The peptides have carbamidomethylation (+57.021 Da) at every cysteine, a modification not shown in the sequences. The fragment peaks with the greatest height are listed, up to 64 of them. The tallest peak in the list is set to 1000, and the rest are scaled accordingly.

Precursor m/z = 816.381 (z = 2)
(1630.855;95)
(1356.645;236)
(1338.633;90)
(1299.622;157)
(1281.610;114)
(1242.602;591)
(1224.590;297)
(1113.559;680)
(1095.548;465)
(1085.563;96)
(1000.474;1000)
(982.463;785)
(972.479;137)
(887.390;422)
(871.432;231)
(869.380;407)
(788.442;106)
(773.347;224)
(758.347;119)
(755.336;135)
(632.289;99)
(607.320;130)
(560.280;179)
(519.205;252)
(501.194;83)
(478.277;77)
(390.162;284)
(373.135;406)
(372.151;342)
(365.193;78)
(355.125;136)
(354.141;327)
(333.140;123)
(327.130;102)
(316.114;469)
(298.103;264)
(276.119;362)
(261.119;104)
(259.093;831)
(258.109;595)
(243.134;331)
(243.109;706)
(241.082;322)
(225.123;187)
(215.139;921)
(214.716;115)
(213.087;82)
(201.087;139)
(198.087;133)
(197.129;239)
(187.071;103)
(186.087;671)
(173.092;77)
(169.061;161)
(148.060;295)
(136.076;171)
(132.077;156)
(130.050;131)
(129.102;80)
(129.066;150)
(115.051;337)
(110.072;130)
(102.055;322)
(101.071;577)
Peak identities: 148.060 y1 +E | 276.119 y2 +Q | 333.140 y3 +G | 390.162 y4 +G | 519.205 y5 +E | 632.289 y6 +L | 243.134 b2 +EI | 773.347 b6 | 887.390 b7 +N | 1000.474 b8 +L | 1113.559 b9 +L | 1242.602 b10 +E | 1299.622 b11 +G | 1356.645 b12 +G | 130.050 y1-H2O | 258.109 y2-H2O | 259.093 y2-NH3 | 316.114 y3-NH3 | 372.151 y4-H2O | 373.135 y4-NH3 | 501.194 y5-H2O | 225.123 b2-H2O | 755.336 b6-H2O | 869.380 b7-H2O | 982.463 b8-H2O | 1095.548 b9-H2O | 1224.590 b10-H2O | 1281.610 b11-H2O | 1338.633 b12-H2O | 102.055 a1 | 215.139 a2 | 972.479 a8 | 1085.563 a9 | 115.051 int GG | 169.061 int EG-H2O | 186.087 int GQ | 187.071 int EG | 243.109 int GGQ | 365.193 int HNL | 478.277 int HNLL | 101.071 immonium Q | 110.072 immonium H | 136.076 immonium Y
Best match: EIETYHNLLEGGQE [near certain]
Formula: C70H106N18O27
Calculated mass: 1630.7475 Da
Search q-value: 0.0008
Protein match: Keratin, type I cytoskeletal 9 (KRT9, P35527)
Residues: 450-463
Measured neutral mass: 1630.747 Da

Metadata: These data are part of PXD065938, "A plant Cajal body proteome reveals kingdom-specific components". Sample: Nicotiana benthamiana. Recorded for this sample: material: leaf; extract: streptavidin-enriched biotinylated proteins; treatment: biotin labelling; method: Q Exactive HF, top7; pooled peak list. Enzyme: trypsin. Where isotope peaks gave a fragment's charge, it was converted to its singly charged m/z.